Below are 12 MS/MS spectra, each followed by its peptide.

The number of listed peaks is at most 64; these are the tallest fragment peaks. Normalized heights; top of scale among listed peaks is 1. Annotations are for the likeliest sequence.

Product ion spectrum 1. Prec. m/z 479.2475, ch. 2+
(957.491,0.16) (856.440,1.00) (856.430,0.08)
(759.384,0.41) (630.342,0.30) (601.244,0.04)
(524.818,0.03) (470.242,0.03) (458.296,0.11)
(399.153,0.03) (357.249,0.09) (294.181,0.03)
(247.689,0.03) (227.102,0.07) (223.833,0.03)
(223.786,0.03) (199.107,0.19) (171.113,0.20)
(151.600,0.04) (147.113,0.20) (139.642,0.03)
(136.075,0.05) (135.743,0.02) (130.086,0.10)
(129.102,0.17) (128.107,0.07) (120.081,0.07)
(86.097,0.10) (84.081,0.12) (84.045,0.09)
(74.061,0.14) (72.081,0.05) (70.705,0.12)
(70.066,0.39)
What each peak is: 70.066 immonium P, 74.061 a1, 84.045 immonium E-H2O, 84.081 immonium K-NH3, 86.097 immonium L/I, 129.102 y1-H2O, 130.086 y1-NH3, 147.113 y1, 171.113 a2, 199.107 b2, 227.102 internal-PE, 357.249 y3, 399.153 internal-PEGD, 458.296 y4, 470.242 parent-H2O++, 601.244 b6, 630.342 y6, 759.384 y7, 856.440 y8, 957.491 parent
Sequence: TPEGDTPIK (99%)
Precursor mass error: -1.1 ppm | Residues the ladder does not order: G4-D5, P7-I8

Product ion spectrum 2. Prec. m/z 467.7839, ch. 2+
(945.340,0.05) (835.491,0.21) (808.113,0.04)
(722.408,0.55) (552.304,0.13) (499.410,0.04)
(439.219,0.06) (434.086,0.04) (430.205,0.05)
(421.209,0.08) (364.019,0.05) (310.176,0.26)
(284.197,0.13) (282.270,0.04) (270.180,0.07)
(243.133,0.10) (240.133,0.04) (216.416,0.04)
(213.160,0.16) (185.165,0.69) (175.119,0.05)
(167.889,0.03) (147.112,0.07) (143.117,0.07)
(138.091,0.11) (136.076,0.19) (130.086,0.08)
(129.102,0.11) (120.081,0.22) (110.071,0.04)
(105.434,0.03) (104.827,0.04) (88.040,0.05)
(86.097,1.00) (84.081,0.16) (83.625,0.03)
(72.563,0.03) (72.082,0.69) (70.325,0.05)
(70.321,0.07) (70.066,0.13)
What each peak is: 72.082 immonium V, 84.081 immonium K-NH3, 86.097 immonium L/I, 129.102 y1-H2O, 130.086 y1-NH3, 136.076 immonium Y, 147.112 y1, 185.165 a2, 213.160 b2, 243.133 internal-LE, 270.180 b3, 284.197 internal-LGI, 310.176 y2, 421.209 y3-H2O, 439.219 y3, 552.304 y4, 722.408 y6, 835.491 y7
Sequence: VLGILEYK (99%)
Precursor mass error: -0.3 ppm | Residues the ladder does not order: none

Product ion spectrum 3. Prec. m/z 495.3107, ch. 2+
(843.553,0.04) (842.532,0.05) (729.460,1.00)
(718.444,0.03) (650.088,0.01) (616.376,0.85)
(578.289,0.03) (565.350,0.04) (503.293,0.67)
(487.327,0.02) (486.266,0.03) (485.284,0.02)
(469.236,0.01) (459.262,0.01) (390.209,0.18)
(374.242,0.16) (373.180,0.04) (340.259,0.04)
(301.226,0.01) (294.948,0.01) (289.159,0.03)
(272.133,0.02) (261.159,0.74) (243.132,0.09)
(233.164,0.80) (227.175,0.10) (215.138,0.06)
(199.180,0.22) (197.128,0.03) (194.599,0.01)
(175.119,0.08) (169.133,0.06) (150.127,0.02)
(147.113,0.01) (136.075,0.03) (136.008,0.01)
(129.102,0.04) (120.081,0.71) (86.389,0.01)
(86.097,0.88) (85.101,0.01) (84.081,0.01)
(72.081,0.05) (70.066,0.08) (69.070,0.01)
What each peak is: 86.097 immonium L/I, 120.081 immonium F, 175.119 y1, 197.128 internal-LT-H2O, 199.180 internal-LI-CO, 215.138 internal-LT, 227.175 internal-LI, 233.164 a2, 261.159 b2, 272.133 y2-NH3, 289.159 y2, 340.259 internal-LII, 373.180 y3-NH3, 374.242 b3, 390.209 y3, 485.284 y4-H2O, 486.266 y4-NH3, 487.327 b4, 503.293 y4, 616.376 y5, 729.460 y6
Sequence: FLIILTNR (99%)
Precursor mass error: -0.1 ppm | Residues the ladder does not order: F1-L2

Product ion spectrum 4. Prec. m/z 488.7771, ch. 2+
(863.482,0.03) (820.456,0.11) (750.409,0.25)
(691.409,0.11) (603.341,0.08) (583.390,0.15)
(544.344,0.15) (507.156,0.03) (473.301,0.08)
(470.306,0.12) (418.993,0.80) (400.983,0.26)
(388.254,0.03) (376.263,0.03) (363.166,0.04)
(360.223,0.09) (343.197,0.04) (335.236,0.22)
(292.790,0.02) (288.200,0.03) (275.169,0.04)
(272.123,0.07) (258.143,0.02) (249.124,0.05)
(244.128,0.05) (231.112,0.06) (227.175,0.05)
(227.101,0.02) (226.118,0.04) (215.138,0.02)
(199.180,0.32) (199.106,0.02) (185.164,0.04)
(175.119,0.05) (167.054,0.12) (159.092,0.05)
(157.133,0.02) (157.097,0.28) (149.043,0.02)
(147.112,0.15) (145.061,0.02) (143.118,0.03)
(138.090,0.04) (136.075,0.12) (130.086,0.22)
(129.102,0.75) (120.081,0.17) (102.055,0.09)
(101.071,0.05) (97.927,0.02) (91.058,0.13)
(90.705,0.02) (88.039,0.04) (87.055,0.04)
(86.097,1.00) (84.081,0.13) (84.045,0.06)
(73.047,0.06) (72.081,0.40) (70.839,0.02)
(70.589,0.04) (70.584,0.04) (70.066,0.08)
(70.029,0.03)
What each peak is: 72.081 immonium V, 84.045 immonium E-H2O, 84.081 immonium K-NH3, 86.097 immonium L/I, 87.055 immonium N, 102.055 immonium E, 120.081 immonium F, 129.102 a2, 130.086 y1-NH3, 147.112 y1, 157.097 b2, 258.143 a3, 343.197 y3-NH3, 360.223 y3, 473.301 y4, 544.344 y5, 691.409 y6, 820.456 y7
Sequence: GVEFAINVK (99%)
Precursor mass error: +0.7 ppm | Residues the ladder does not order: G1-V2, N7-V8

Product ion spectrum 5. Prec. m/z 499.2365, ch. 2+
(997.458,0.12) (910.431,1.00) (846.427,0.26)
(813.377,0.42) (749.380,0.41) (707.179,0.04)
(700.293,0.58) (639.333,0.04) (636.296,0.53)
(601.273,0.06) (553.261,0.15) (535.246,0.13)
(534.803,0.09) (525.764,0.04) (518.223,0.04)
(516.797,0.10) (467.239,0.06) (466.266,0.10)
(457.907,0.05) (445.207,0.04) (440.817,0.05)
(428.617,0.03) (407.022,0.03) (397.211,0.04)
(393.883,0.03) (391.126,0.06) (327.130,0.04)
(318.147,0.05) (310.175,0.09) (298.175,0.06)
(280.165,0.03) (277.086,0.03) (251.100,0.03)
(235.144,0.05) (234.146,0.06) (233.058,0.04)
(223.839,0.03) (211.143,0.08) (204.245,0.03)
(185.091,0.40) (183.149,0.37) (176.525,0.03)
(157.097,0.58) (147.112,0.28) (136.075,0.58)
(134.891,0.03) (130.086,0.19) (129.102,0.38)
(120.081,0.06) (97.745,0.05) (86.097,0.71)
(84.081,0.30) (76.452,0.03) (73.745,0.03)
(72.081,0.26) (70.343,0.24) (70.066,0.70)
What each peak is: 70.066 immonium P, 84.081 immonium K-NH3, 86.097 immonium L/I, 129.102 y1-H2O, 130.086 y1-NH3, 136.075 immonium Y, 147.112 y1, 157.097 a2, 183.149 internal-PI-CO, 185.091 b2, 211.143 internal-PI, 277.086 internal-M(ox)E, 280.165 b3-H2O, 298.175 b3, 310.175 y2, 391.126 internal-M(ox)EN, 445.207 b4, 467.239 parent-CH4SO++, 535.246 y4-H2O, 553.261 y4, 636.296 y5-CH4SO, 700.293 y5, 749.380 y6-CH4SO, 813.377 y6, 846.427 y7-CH4SO, 910.431 y7, 997.458 parent
Sequence: SPIM(ox)ENYK (99%)
Precursor mass error: -0.2 ppm | Residues the ladder does not order: E5-N6

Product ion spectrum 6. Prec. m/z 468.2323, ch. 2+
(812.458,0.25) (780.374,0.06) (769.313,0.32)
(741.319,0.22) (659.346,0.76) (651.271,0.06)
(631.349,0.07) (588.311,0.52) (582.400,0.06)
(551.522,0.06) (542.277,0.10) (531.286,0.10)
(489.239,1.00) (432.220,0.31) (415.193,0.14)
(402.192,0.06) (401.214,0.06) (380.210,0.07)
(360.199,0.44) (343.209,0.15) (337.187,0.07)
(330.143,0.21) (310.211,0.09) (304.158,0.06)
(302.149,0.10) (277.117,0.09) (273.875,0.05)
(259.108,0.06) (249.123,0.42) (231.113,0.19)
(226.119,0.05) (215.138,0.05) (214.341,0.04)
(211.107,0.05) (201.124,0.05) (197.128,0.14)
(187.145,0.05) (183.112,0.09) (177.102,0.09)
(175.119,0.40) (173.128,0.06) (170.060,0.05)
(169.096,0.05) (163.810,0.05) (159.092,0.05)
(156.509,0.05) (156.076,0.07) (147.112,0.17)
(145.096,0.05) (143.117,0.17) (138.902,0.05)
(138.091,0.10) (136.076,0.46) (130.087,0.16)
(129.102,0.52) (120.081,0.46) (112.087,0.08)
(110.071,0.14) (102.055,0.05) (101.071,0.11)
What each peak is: 101.071 immonium Q, 102.055 a1, 112.087 immonium R-NH3, 120.081 immonium F, 175.119 y1, 249.123 a2, 259.108 b2-H2O, 277.117 b2, 330.143 b3-H2O, 360.199 y3, 489.239 y4, 588.311 y5, 659.346 y6
Sequence: EFAVEGQR (99%)
Precursor mass error: -0.9 ppm | Residues the ladder does not order: E1-F2, G6-Q7

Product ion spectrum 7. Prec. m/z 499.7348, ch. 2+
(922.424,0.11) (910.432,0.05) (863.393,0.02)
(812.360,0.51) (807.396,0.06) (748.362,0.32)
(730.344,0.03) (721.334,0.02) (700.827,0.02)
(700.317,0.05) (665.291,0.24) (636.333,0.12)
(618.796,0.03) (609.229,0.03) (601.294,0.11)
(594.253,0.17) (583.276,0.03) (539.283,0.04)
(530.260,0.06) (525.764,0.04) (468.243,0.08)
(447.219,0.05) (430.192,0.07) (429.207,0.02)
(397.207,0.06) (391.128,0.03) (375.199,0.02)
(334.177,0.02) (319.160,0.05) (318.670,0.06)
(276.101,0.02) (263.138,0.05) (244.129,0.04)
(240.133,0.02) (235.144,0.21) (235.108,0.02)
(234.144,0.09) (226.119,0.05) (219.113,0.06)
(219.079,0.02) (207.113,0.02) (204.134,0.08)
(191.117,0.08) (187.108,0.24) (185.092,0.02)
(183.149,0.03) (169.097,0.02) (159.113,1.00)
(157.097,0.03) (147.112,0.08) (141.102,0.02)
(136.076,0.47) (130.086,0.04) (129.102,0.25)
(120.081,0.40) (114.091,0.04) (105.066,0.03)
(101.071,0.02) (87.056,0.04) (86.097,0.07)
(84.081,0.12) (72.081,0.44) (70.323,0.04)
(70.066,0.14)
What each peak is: 72.081 immonium V, 84.081 immonium K-NH3, 101.071 immonium Q, 120.081 immonium F, 129.102 y1-H2O, 130.086 y1-NH3, 147.112 y1, 159.113 a2, 169.097 b2-H2O, 187.108 b2, 191.117 internal-FA-CO, 204.134 y2, 219.079 internal-AM(ox), 219.113 internal-FA, 276.101 internal-M(ox)Q, 319.160 y3, 334.177 b3, 391.128 internal-M(ox)QD, 429.207 y4-H2O, 430.192 y4-NH3, 447.219 y4, 594.253 y5, 601.294 y6-CH4SO, 665.291 y6, 748.362 y7-CH4SO, 812.360 y7
Sequence: SVFAM(ox)QDGK (99%)
Precursor mass error: +1.2 ppm | Residues the ladder does not order: S1-V2

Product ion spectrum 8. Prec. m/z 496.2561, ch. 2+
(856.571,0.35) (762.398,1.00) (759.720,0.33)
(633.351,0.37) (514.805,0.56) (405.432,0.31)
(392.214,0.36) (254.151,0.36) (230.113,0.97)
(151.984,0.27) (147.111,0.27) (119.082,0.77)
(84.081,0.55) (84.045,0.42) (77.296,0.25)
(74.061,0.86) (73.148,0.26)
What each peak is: 74.061 a1, 84.045 immonium E-H2O, 84.081 immonium K-NH3, 147.111 y1, 230.113 b2, 392.214 y4, 633.351 y7, 762.398 y8
Sequence: TQEAAVSGTK (90%)
Precursor mass error: -0.5 ppm | Residues the ladder does not order: T1-Q2, A4-V6, S7-T9

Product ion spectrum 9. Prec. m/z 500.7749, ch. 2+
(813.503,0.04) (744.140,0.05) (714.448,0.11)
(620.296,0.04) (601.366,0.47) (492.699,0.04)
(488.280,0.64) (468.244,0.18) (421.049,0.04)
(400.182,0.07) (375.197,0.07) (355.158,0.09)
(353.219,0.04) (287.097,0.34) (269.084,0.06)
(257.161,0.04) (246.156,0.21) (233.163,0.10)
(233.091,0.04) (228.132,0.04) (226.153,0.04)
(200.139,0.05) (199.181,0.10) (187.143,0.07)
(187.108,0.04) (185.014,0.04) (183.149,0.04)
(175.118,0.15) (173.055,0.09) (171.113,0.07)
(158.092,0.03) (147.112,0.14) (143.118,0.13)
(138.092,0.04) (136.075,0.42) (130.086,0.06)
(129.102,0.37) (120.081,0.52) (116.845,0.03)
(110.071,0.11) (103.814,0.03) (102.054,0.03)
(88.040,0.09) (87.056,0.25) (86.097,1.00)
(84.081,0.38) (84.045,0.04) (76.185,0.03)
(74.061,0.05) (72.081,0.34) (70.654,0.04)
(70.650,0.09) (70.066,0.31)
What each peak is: 84.045 immonium E-H2O, 86.097 immonium L/I, 87.056 immonium N, 88.040 a1, 102.054 immonium E, 158.092 y1-NH3, 173.055 b2, 175.118 y1, 200.139 internal-NL-CO, 228.132 internal-NL, 246.156 y2, 269.084 b3-H2O, 287.097 b3, 375.197 y3, 400.182 b4, 488.280 y4, 601.366 y5, 714.448 y6
Sequence: DGNLIIEAR (99%)
Precursor mass error: +0.3 ppm | Residues the ladder does not order: D1-G2

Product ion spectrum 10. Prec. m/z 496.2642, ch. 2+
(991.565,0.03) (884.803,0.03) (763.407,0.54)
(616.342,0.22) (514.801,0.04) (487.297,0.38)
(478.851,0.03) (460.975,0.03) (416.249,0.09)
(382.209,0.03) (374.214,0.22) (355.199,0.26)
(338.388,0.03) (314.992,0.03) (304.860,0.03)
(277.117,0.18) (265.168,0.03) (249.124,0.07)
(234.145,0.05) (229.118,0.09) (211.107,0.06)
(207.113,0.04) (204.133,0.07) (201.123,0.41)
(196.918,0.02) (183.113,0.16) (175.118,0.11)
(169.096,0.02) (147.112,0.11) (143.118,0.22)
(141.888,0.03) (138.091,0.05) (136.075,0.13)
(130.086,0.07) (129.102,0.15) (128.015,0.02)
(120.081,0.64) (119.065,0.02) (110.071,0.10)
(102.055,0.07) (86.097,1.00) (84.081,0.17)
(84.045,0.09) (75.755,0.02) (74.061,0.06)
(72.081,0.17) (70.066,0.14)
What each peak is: 72.081 immonium V, 84.045 immonium E-H2O, 86.097 immonium L/I, 102.055 a1, 120.081 immonium F, 175.118 y1, 201.123 a2, 211.107 b2-H2O, 229.118 b2, 249.124 internal-FE-CO, 277.117 internal-FE, 374.214 y3, 382.209 y6++, 487.297 y4, 616.342 y5, 763.407 y6
Sequence: EVFELAQR (99%)
Precursor mass error: +0.4 ppm | Residues the ladder does not order: E1-V2, A6-Q7

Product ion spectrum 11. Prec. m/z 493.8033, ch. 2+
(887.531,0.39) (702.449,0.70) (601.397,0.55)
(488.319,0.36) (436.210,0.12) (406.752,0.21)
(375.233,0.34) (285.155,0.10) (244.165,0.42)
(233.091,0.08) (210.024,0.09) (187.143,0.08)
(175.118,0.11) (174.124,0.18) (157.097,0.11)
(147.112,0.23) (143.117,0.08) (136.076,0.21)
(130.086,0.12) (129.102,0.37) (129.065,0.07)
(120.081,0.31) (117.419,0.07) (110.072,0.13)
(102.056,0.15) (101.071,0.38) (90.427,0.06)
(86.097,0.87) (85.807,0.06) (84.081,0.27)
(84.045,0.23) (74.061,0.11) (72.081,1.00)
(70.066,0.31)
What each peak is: 72.081 immonium V, 74.061 immonium T, 84.045 immonium Q-NH3, 86.097 immonium L/I, 101.071 immonium Q, 129.102 a2, 157.097 b2, 175.118 y1, 285.155 b3, 375.233 y3, 406.752 y7-H2O++, 488.319 y4, 601.397 y5, 702.449 y6, 887.531 y8
Sequence: VGQTLLTVR (99%)
Precursor mass error: +0.0 ppm | Residues the ladder does not order: T7-V8

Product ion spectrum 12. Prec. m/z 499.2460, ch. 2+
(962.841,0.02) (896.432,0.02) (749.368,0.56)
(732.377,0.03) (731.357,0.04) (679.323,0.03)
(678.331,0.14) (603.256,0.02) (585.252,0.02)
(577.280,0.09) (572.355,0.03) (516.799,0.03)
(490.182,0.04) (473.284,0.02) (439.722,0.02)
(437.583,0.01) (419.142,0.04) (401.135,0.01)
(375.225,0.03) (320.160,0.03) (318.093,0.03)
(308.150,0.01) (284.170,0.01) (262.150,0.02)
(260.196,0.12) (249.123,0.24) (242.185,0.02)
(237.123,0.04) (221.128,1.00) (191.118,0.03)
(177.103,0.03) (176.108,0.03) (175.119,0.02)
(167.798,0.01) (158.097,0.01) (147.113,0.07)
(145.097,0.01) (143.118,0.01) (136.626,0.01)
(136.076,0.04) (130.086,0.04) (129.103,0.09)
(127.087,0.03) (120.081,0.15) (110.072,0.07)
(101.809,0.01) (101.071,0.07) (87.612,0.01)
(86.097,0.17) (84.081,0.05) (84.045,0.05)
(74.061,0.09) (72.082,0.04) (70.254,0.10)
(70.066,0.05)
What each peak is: 74.061 a1, 84.081 immonium K-NH3, 86.097 immonium L/I, 120.081 immonium F, 129.103 y1-H2O, 130.086 y1-NH3, 147.113 y1, 221.128 a2, 242.185 y2-H2O, 249.123 b2, 260.196 y2, 318.093 internal-SDD, 320.160 b3, 375.225 y3, 419.142 internal-TSDD, 439.722 y8-H2O++, 577.280 y5, 678.331 y6, 731.357 y7-H2O, 749.368 y7, 896.432 y8
Sequence: TFATSDDLK (99%)
Precursor mass error: +1.1 ppm | Residues the ladder does not order: S5-D6

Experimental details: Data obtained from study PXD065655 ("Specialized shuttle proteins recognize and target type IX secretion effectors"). Sample species: Flavobacterium johnsoniae. Digest: trypsin. Data were collected on Q Exactive Plus. Fragment m/z values are singly charged equivalents where a charge could be assigned, and as recorded otherwise.